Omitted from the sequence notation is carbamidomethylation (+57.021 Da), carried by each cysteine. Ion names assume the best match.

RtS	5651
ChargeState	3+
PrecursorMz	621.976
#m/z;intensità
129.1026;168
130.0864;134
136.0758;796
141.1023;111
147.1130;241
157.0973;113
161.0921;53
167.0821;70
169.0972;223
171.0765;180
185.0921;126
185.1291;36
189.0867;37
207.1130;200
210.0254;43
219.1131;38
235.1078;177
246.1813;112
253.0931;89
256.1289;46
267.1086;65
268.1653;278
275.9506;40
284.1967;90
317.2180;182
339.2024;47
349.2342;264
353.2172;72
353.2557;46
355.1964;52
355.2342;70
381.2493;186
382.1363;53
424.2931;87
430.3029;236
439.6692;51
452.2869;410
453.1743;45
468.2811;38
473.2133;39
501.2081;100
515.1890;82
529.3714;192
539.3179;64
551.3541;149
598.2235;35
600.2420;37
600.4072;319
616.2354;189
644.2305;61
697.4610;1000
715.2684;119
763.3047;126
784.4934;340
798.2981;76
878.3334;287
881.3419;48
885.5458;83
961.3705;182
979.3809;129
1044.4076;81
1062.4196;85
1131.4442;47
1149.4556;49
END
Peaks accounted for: 147.1130 y1 +K; 246.1813 y2 +V; 317.2180 y3 +A; 430.3029 y4 +L; 529.3714 y5 +V; 600.4072 y6 +A; 697.4610 y7 +P; 349.2342 y7 2+; 784.4934 y8 +S; 885.5458 y9 +T; 235.1078 b2 +YA; 501.2081 b4 +EH; 616.2354 b5 +D; 763.3047 b6 +F; 878.3334 b7 +D; 439.6692 b7 2+; 979.3809 b8 +T; 129.1026 y1-H2O; 130.0864 y1-NH3; 598.2235 b5-H2O; 961.3705 b8-H2O; 1062.4196 b9-H2O; 1149.4556 b10-H2O; 207.1130 a2; 473.2133 a4; 141.1023 internal-PA-CO; 157.0973 internal-SP-CO; 161.0921 internal-TS-CO; 167.0821 internal-SP-H2O; 169.0972 internal-PA; 171.0765 internal-TS-H2O; 185.0921 internal-SP; 185.1291 internal-LA; 189.0867 internal-TS; 253.0931 internal-HD; 256.1289 internal-SPA; 267.1086 internal-EH; 268.1653 internal-PAV; 284.1967 internal-AVL; 355.1964 internal-SPAV; 355.2342 internal-AVLA; 381.2493 internal-PAVL; 382.1363 internal-EHD; 452.2869 internal-PAVLA; 453.1743 internal-AEHD; 515.1890 internal-HDFD; 551.3541 internal-PAVLAV; 136.0758 imm Y
Proposed peptide: YAEHDFDTTSPAVLAVK
Probability correct: 99%
Formula: C84H126N20O28
Monoisotopic mass: 1862.9050 Da
Bonds covered: 14 of 16
Measured neutral mass: 1862.906 Da
Residues the ladder does not order: Y1-A2, E3-H4

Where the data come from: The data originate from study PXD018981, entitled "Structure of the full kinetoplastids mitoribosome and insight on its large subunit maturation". The study's record names Leishmania tarentolae and Trypanosoma cruzi cruzi. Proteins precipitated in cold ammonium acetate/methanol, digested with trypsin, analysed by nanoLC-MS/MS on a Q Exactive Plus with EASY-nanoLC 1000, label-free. Proteins were cut into peptides with trypsin.